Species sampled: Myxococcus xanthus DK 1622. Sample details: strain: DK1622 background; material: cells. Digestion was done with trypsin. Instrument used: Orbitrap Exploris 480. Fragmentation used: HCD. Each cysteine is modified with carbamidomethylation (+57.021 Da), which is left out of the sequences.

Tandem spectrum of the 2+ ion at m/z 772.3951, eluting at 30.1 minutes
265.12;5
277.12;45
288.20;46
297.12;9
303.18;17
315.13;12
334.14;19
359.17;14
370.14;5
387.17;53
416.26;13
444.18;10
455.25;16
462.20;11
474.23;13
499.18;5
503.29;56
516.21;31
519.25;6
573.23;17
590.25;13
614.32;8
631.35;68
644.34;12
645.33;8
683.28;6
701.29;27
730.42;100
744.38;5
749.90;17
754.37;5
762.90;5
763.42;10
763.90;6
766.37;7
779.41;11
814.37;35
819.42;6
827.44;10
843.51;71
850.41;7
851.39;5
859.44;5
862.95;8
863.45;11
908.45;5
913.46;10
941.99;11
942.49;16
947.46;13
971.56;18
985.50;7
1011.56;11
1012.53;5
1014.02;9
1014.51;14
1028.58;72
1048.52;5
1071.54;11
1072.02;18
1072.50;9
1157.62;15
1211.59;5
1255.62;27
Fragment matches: y2 at 303.18; y3 at 416.26; y4 at 503.29; y5 at 631.35; y6 at 730.42; y7 at 843.51; y8 at 971.56; y9 at 1028.58; y10 at 1157.62; b3 at 387.17; b4 at 516.21; b5 at 573.23; b6 at 701.29; b7 at 814.37; y5-NH3 at 614.32; y9-NH3 at 1011.56; y11-NH3^2 at 644.34; b3-NH3 at 370.14; b4-NH3 at 499.18; b6-H2O at 683.28; a3 at 359.17; int(FE) at 277.12; int(EGQ-H2O) at 297.12; int(EGQ) at 315.13; int(FEG) at 334.14; int(QFEG) at 462.20
Proposed sequence: [-17.0265]-QQFEGQIVQSLQR, 0.99
Formula: C67H106N20O22 | Calculated mass: 1542.7791 Da | Precursor mass error: -2.2 ppm | Protein: Uncharacterized protein (MXAN_4180, Q1D4R8) | Residues: 265-277 | Taxon: Myxococcus xanthus | Observed mass: 1542.776 Da | Residues the ladder does not order: Q1-F3, Q12-R13